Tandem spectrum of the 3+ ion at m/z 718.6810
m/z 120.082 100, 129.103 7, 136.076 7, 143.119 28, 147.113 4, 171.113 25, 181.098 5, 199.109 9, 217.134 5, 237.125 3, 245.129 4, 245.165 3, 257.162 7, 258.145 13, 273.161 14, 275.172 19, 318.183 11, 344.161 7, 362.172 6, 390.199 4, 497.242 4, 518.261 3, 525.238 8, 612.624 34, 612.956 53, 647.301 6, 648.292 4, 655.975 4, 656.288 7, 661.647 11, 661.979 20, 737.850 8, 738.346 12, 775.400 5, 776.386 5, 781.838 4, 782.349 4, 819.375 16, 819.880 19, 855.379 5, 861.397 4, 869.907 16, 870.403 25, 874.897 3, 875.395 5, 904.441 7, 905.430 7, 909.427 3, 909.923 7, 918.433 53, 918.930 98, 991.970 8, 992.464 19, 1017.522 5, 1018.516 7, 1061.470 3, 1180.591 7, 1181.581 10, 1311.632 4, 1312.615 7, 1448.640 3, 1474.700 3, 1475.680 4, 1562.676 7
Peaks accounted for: 147.113 -> y1 | 275.172 -> y2 | 390.199 -> y3 | 648.292 -> y5 | 776.386 -> y6 | 905.430 -> y7 | 1018.516 -> y8 | 1181.581 -> y9 | 1312.615 -> y10 | 1475.680 -> y11 | 738.346 -> y11^2 | 819.880 -> y12^2 | 870.403 -> y13^2 | 918.930 -> y14^2 | 612.956 -> y14^3 | 992.464 -> y15^2 | 661.979 -> y15^3 | 171.113 -> b2 | 318.183 -> b3 | 129.103 -> y1-18 | 257.162 -> y2-18 | 258.145 -> y2-17 | 861.397 -> y13-18^2 | 909.923 -> y14-18^2 | 143.119 -> a2 | 181.098 -> internal PT-18 | 199.109 -> internal PT | 217.134 -> internal FP-28 | 245.129 -> internal FP | 344.161 -> internal PTY-18 | 362.172 -> internal PTY | 525.238 -> internal PTYY | 120.082 -> immonium F | 136.076 -> immonium Y
Rank 1: GLFPTYYMYLEKEEN[Deamidated]QK 99%
PTMs: deamidation on N15 | Chemical formula: C100H144N20O31S | Share of listed intensity explained: 69% | Backbone bonds with an ion: 14 of 16

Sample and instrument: The sample was obtained from Homo sapiens. Protease: trypsin. Peptide fragmentation: HCD.